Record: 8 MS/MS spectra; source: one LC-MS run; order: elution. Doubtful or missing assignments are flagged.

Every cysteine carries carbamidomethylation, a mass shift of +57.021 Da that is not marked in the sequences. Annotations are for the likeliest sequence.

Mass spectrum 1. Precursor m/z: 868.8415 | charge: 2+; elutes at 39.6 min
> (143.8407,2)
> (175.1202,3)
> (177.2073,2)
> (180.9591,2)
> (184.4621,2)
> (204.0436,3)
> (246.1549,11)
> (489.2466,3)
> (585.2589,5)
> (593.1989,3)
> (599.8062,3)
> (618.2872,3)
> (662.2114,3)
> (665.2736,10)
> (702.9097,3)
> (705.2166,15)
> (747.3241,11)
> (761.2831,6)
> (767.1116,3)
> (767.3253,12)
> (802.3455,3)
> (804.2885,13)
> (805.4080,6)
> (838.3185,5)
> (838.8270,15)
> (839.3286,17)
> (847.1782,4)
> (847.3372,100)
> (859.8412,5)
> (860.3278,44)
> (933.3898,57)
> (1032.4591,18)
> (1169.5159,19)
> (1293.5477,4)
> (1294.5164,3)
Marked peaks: 175.1202: y1 +R, 246.1549: y2 +A, 489.2466: y4 +NE, 618.2872: y5 +E, 747.3241: y6 +E, 933.3898: y8 +GE, 1032.4591: y9 +V, 1169.5159: y10 +H, 585.2589: y10++, 665.2736: y11++ +C, 767.3253: y13++ +GF, 204.0436: b1 +[Carbamyl]-C, 705.2166: b5, 804.2885: b6 +V, 859.8412: precursor-H2O++, 860.3278: precursor-NH3++
Peptide candidates:
#1 [Carbamyl]-CGFCHVGEEENEAR [99%]
Mods: carbamylation on the N-terminus
Formula: C68H101N23O27S2
Calculated monoisotopic mass: 1735.6679 Da
Cleavages seen: 10 of 13
Taxon: Homo sapiens
Precursor neutral mass: 1735.668 Da

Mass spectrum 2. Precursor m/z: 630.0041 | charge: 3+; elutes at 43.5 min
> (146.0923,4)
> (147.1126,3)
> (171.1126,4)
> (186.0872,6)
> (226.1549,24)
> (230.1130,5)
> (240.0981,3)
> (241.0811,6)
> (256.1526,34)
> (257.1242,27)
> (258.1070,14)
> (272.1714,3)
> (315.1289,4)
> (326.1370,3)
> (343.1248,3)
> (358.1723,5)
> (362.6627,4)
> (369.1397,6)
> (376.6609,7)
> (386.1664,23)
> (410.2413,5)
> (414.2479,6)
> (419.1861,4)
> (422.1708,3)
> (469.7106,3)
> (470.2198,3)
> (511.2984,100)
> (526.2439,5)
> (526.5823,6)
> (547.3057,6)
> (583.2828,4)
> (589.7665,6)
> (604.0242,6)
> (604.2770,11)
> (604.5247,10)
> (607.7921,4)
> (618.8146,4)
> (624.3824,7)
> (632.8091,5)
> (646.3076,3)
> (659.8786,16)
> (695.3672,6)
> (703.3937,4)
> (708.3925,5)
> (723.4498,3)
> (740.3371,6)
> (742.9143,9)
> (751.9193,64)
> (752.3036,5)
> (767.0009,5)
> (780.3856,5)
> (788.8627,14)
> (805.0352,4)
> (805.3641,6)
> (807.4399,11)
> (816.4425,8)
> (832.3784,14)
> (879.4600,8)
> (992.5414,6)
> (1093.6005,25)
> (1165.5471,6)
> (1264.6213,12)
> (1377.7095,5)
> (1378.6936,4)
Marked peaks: 272.1714: y2 +PR, 414.2479: y4 +AA, 511.2984: y5 +P, 256.1526: y5++, 624.3824: y6 +I, 723.4498: y7 +V, 1093.6005: y11, 547.3057: y11++, 659.8786: y13++ +PK, 703.3937: y14++ +S, 751.9193: y15++ +P, 816.4425: y16++ +E, 257.1242: b3 +AGQ, 386.1664: b4 +E, 1165.5471: b12, 583.2828: b12++, 1264.6213: b13 +V, 632.8091: b13++, 1377.7095: b14 +I, 742.9143: y15-H2O++, 807.4399: y16-H2O++, 240.0981: b3-NH3, 369.1397: b4-NH3, 358.1723: a4, 186.0872: GQ internal, 226.1549: PK internal, 230.1130: QE-CO internal, 258.1070: QE internal, 315.1289: GQE internal, 410.2413: PSPK internal
Peptide candidates:
#1 AGQEPSPKPGTDVIPAAPR [99%]
Mods: none
Formula: C82H134N24O27
Calculated monoisotopic mass: 1886.9850 Da
Cleavages seen: 10 of 18
Taxon: Homo sapiens
Precursor neutral mass: 1886.990 Da

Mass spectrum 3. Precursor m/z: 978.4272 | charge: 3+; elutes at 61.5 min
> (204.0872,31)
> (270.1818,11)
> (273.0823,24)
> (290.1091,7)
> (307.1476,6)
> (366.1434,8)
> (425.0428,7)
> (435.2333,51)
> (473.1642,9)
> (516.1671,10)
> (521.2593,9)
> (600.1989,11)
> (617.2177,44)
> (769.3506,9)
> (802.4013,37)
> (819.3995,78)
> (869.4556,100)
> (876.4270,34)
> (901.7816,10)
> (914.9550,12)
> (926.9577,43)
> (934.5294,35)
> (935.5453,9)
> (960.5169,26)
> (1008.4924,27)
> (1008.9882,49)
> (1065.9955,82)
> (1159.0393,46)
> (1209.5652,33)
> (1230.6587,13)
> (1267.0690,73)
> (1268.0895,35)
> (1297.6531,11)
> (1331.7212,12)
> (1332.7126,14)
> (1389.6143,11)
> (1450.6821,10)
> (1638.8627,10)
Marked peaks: 869.4556: y8, 435.2333: y8++, 521.2593: y10++ +GD, 819.3995: y16++, 876.4270: y17++ +N, 926.9577: y18++ +T, 1008.4924: y19++ +Y, 1065.9955: y20++ +D, 1159.0393: y21++ +W, 1209.5652: y22++ +T, 1267.0690: y23++ +D, 273.0823: b2 +[Carbamyl]-ND, 516.1671: b4 +QD, 617.2177: b5 +T, 600.1989: b5-NH3, 1008.9882: y19++ isotope
Peptide candidates:
#1 [Carbamyl]-NDQDTWDYTNPNLSGQGDPGSNPNKR [90%]
Mods: carbamylation on the N-terminus
Formula: C120H177N39O48
Calculated monoisotopic mass: 2932.2608 Da
Cleavages seen: 11 of 25
Taxon: Homo sapiens
Precursor neutral mass: 2932.260 Da

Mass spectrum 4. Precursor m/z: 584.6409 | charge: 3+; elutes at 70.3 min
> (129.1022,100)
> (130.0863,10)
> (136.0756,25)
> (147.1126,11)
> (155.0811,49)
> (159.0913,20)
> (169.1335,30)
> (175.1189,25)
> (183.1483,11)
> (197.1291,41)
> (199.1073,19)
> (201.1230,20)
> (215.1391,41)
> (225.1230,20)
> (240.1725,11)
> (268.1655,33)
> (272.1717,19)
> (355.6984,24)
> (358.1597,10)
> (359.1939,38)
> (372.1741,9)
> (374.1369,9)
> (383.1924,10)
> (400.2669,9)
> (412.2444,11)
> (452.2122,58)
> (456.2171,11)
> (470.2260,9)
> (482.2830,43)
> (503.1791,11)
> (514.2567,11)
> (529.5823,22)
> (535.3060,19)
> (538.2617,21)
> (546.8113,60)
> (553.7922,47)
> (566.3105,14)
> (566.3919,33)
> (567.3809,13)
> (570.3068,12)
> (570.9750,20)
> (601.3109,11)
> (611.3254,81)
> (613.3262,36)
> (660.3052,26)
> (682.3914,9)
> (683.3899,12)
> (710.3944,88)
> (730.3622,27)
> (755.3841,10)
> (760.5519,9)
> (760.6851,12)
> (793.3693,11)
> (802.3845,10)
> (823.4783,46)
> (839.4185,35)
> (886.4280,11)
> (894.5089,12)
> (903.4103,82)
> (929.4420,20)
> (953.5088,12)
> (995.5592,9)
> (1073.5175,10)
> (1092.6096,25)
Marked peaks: 175.1189: y1 +R, 482.2830: y4 +AHV, 611.3254: y5 +E, 710.3944: y6 +V, 355.6984: y6++, 823.4783: y7 +L, 412.2444: y7++, 894.5089: y8 +A, 995.5592: y9 +T, 1092.6096: y10 +P, 546.8113: y10++, 660.3052: b5, 929.4420: b8 +PTA, 456.2171: b8-H2O++, 358.1597: EEV internal
Peptide candidates:
#1 [Carbamyl]-MKEEVPTALVEAHVR [99%]
Mods: carbamylation on the N-terminus
Formula: C75H126N22O24S
Calculated monoisotopic mass: 1750.9036 Da
Cleavages seen: 8 of 14
Taxon: Homo sapiens
Precursor neutral mass: 1750.901 Da

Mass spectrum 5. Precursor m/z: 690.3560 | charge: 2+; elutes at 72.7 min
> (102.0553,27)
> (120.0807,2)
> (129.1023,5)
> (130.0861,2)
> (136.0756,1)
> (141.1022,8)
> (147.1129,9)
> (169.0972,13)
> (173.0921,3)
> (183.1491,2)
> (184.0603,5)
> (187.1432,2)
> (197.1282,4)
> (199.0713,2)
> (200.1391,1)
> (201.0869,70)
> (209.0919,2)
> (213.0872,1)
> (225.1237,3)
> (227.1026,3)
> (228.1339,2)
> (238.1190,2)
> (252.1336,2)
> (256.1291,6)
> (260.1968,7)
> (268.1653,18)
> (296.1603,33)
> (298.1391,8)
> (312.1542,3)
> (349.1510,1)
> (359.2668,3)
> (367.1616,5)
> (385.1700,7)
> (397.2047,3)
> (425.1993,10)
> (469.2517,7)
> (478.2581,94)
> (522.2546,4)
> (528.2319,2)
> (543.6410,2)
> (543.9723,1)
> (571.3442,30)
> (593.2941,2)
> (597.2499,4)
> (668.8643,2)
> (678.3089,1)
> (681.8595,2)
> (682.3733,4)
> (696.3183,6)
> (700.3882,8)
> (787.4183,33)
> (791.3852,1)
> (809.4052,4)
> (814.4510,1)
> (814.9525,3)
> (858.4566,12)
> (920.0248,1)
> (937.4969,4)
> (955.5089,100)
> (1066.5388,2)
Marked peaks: 147.1129: y1 +K, 260.1968: y2 +L, 359.2668: y3 +V, 571.3442: y5 +PD, 700.3882: y6 +E, 787.4183: y7 +S, 858.4566: y8 +A, 955.5089: y9 +P, 478.2581: y9++, 225.1237: b2 +[Gln->pyro-Glu]-QL, 296.1603: b3 +A, 425.1993: b4 +E, 522.2546: b5 +P, 593.2941: b6 +A, 129.1023: y1-H2O, 130.0861: y1-NH3, 682.3733: y6-H2O, 937.4969: y9-H2O, 469.2517: y9-H2O++, 1066.5388: y10-H2O, 197.1282: a2, 268.1653: a3, 397.2047: a4, 141.1022: PA-CO internal, 169.0972: PA internal, 173.0921: AE-CO internal, 201.0869: AE internal, 209.0919: EP-H2O internal, 213.0872: PD internal, 227.1026: EP internal, 238.1190: PAS-H2O internal, 256.1291: PAS internal, 298.1391: AEP internal, 312.1542: PDV internal, 385.1700: EPAS internal, 597.2499: PASEPD internal, 102.0553: imm(E)
Peptide candidates:
#1 [Gln->pyro-Glu]-QLAEPASEPDVLK [99%]
Mods: cyclisation to pyroglutamate on the N-terminus
Formula: C61H98N14O22
Calculated monoisotopic mass: 1378.6980 Da
Cleavages seen: 10 of 12
Taxon: Homo sapiens
Precursor neutral mass: 1378.697 Da

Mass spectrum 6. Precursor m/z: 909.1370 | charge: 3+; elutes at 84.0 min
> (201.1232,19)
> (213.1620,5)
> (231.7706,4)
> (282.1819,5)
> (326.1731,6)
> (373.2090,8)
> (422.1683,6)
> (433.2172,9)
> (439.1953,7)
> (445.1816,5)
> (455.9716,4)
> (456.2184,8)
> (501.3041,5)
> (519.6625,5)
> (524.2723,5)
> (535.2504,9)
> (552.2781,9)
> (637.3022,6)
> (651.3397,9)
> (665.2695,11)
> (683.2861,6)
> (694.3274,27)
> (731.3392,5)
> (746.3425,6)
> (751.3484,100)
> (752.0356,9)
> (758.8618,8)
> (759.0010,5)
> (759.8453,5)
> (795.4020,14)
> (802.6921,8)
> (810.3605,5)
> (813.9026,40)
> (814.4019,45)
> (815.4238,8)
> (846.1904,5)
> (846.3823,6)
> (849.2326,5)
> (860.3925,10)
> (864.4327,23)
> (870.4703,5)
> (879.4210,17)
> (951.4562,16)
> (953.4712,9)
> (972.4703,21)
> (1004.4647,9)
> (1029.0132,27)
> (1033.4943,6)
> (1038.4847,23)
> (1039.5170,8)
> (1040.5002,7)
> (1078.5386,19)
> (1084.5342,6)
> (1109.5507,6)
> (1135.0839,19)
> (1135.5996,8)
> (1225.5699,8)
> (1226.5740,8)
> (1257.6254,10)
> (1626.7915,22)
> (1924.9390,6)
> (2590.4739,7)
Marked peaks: 373.2090: y3 +PEK, 501.3041: y4 +K, 1257.6254: y11, 1626.7915: y15, 813.9026: y15++, 879.4210: y16++ +M, 972.4703: y18++ +SV, 1029.0132: y19++ +I, 1078.5386: y20++ +V, 1135.0839: y21++ +L, 456.2184: b5, 439.1953: b5-NH3, 552.2781: b6-NH3, 651.3397: b7-NH3, 814.4019: y15++ isotope
Peptide candidates:
#1 GGNNLLVISVMPGSQPSLNSEEKPEK selected as M+1 [90%]
Mods: none
Formula: C116H194N32O41S
Calculated monoisotopic mass: 2723.3800 Da
Cleavages seen: 9 of 25
Taxon: Homo sapiens
Precursor neutral mass: 2724.389 Da (M+1 peak)

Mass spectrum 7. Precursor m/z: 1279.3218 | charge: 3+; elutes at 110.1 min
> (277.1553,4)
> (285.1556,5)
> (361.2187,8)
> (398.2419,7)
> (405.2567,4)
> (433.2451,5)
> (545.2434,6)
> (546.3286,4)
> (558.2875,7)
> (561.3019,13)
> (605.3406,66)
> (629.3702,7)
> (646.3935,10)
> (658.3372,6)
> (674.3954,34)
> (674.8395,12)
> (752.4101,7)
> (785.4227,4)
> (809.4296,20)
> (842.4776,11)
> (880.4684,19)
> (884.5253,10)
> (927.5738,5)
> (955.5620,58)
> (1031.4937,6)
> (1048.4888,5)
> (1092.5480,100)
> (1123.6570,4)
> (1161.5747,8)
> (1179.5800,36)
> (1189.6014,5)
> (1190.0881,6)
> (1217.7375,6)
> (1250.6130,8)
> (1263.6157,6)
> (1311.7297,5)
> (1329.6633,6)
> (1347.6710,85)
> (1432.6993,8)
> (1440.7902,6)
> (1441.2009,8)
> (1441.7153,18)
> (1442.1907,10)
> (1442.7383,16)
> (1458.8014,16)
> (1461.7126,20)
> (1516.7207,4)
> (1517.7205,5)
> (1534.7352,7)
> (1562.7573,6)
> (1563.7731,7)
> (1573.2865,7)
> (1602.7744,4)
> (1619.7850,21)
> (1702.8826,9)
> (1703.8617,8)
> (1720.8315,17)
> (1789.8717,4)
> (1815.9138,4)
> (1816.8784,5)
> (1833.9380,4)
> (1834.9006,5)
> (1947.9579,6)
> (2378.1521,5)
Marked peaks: 361.2187: y3 +VSR, 605.3406: y5 +PF, 752.4101: y6 +F, 809.4296: y7 +G, 880.4684: y8 +A, 1092.5480: y10 +PD, 1179.5800: y11 +S, 1250.6130: y12 +A, 1347.6710: y13 +P, 1461.7126: y14 +N, 1562.7573: y15 +T, 1619.7850: y16 +G, 1720.8315: y17 +T, 1947.9579: y19 +NL, 2378.1521: y22 +PFW, 1441.2009: y27++, 277.1553: b2 +YL, 433.2451: b4 +GV, 561.3019: b5 +Q, 884.5253: b8 +LPL, 955.5620: b9 +A, 1123.6570: b11 +PA, 1311.7297: b13 +TS, 1458.8014: b14 +F, 1161.5747: y11-H2O, 1329.6633: y13-H2O, 1815.9138: y18-H2O, 1816.8784: y18-NH3, 1432.6993: y27-NH3++, 1573.2865: y30-NH3++, 1440.7902: b14-H2O, 285.1556: GVQ internal, 398.2419: LGVQ internal, 658.3372: PFWNL internal, 1563.7731: y15 isotope
Peptide candidates:
#1 YLGVQLPLAPATSFPFWNLTGTNPASPDAGFPFVSR [99%]
Mods: none
Formula: C182H263N43O49
Calculated monoisotopic mass: 3834.9410 Da
Cleavages seen: 22 of 35
Taxon: Homo sapiens
Precursor neutral mass: 3834.944 Da

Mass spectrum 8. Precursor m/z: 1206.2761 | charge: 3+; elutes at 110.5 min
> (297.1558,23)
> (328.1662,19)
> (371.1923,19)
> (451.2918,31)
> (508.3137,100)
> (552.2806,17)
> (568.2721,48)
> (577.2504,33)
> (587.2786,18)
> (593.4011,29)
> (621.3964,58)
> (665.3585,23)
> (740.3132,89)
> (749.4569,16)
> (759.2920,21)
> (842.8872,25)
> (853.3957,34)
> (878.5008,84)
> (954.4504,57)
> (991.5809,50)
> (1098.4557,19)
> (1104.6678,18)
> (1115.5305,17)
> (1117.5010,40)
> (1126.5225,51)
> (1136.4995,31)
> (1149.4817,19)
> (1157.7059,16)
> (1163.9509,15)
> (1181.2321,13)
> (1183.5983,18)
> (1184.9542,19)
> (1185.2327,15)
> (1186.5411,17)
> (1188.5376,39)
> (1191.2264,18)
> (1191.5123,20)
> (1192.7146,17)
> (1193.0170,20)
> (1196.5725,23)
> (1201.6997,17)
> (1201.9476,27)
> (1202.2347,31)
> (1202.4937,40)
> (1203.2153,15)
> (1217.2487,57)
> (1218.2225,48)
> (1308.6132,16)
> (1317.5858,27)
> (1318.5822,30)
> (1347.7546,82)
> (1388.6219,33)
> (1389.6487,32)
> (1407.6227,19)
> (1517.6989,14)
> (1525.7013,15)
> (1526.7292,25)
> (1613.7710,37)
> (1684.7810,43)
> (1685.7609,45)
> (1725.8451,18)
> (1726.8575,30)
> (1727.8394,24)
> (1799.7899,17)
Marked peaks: 577.2504: y4, 740.3132: y5 +Y, 853.3957: y6 +I, 954.4504: y7 +T, 1117.5010: y8 +Y, 1188.5376: y9 +A, 1317.5858: y10 +E, 1388.6219: y11 +A, 1684.7810: y14 +PAQ, 842.8872: y14++, 1799.7899: y15 +D, 1126.5225: y19++, 451.2918: b4-NH3, 508.3137: b5-NH3, 621.3964: b6-NH3, 749.4569: b7-NH3, 878.5008: b8-NH3, 991.5809: b9-NH3, 1104.6678: b10-NH3, 1347.7546: b12-NH3, 297.1558: PAQ internal, 371.1923: IQE internal, 568.2721: PNIQD internal, 1318.5822: y10 isotope
Peptide candidates:
#1 QILLGIQELLNEPNIQDPAQAEAYTIYCQNR selected as M+1 [80%]
#2 Q[Deamidated]ILLGIQELLNEPNIQDPAQAEAYTIYCQNR [5%]
A deamidated peptide is hard to tell from a heavier isotope of the unmodified one.
Taxon: Homo sapiens
Precursor neutral mass: 3615.806 Da (M+1 peak)

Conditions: The analysed material came from Homo sapiens. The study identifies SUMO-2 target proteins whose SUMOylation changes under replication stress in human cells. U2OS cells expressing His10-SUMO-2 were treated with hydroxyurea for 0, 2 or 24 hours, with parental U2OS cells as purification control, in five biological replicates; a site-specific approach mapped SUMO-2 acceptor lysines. The sample: strain: U2OS; treatment: hydroxyurea; time: 24 h; extract: His10-SUMO-2 conjugate purification (denaturing). Enzymatic digestion was performed using trypsin. Fragmentation: HCD.